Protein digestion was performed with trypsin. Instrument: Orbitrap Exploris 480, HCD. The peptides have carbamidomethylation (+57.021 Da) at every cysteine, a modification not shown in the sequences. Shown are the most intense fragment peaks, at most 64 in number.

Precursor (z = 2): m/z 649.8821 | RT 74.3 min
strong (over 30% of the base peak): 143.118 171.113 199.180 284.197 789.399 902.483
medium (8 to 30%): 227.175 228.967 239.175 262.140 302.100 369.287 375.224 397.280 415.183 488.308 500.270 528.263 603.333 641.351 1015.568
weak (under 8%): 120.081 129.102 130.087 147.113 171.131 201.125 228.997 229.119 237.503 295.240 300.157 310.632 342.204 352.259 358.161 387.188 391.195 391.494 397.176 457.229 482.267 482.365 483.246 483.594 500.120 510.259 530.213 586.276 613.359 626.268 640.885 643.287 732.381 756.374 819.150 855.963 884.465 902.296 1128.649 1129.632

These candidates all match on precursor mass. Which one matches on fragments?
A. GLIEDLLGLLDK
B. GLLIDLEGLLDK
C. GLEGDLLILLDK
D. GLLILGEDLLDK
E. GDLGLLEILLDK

Which one? D, GLLILGEDLLDK. Series b and y, matched ions: 10 for A, 10 for B, 7 for C, 13 for D and 4 for E.

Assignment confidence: 99%
Interpreted peaks: y1-H2O+ = 129.102 | y1-NH3+ = 130.087 | a2+ = 143.118 | y1+ = 147.113 | b2+ = 171.113 | int LL-CO = 199.180 | int DL-CO = 201.125 | int LL = 227.175 | int DL = 229.119 | y2+ = 262.140 | b3+ = 284.197 | int LGE = 300.157 | int GED = 302.100 | int DLL = 342.204 | int EDL = 358.161 | a4+ = 369.287 | y3+ = 375.224 | b4+ = 397.280 | int LGED = 415.183 | int DLLD = 457.229 | y4+ = 488.308 | y5+ = 603.333 | y6+ = 732.381 | y7+ = 789.399 | y8-H2O+ = 884.465 | y8+ = 902.483 | y9+ = 1015.568 | y10+ = 1128.649